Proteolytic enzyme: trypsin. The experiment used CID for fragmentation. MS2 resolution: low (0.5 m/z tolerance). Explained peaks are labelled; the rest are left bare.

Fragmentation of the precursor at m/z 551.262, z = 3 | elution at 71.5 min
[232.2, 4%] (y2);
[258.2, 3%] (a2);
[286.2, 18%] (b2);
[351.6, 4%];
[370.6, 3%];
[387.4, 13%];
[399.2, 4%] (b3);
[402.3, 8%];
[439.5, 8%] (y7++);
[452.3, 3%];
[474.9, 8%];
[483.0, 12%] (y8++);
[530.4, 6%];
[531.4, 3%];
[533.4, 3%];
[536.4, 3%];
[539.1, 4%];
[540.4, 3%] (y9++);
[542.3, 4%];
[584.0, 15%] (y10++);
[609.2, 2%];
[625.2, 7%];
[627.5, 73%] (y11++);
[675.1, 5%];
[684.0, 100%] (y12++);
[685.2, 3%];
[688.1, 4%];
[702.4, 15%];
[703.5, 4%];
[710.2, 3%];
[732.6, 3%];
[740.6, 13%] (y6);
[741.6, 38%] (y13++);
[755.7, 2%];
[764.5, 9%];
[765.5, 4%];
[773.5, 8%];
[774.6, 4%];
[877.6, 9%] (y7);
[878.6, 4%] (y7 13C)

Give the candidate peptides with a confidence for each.
(+57.02)-LDISSDSHPFYTGR
Confidence in the match: strong, 85%